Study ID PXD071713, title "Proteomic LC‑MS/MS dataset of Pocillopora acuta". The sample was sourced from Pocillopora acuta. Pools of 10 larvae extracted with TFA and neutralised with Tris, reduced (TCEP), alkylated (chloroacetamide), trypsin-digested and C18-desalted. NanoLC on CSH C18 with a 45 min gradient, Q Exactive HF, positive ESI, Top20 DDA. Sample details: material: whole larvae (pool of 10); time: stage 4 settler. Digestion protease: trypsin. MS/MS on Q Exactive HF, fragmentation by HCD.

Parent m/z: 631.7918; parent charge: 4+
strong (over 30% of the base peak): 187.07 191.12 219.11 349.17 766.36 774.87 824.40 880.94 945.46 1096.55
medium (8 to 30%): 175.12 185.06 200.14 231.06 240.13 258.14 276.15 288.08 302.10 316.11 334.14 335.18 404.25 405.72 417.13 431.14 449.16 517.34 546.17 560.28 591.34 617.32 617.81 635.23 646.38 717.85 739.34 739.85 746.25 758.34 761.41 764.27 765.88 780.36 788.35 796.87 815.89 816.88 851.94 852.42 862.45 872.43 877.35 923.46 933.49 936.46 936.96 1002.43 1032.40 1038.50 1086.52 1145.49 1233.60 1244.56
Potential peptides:
#1 FADDGEELVNSNHYATDEIKEK (prob. 99%)
Mods: none; Cleavages seen: 17 of 21; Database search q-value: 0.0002; Precursor neutral mass: 2523.138 Da
Ion assignments: 187.07 -> AD internal; 191.12 -> a2; 219.11 -> b2; 231.06 -> DD internal; 258.14 -> y2-H2O; 276.15 -> y2; 288.08 -> DDG internal; 302.10 -> ADD internal; 316.11 -> GEE internal; 334.14 -> b3; 404.25 -> y3; 417.13 -> DDGE internal; 431.14 -> DGEE internal; 449.16 -> b4; 517.34 -> y4; 635.23 -> b6; 646.38 -> y5; 717.85 -> y12^2; 746.25 -> b7-H2O; 761.41 -> y6; 764.27 -> b7; 766.36 -> y13-NH3^2; 774.87 -> y13^2; 815.89 -> y14-NH3^2; 824.40 -> y14^2; 862.45 -> y7; 872.43 -> y15-NH3^2; 877.35 -> b8; 880.94 -> y15^2; 933.49 -> y8; 936.46 -> y16-H2O^2; 936.96 -> y16-NH3^2; 945.46 -> y16^2; 1038.50 -> y18^2; 1096.55 -> y9; 1233.60 -> y10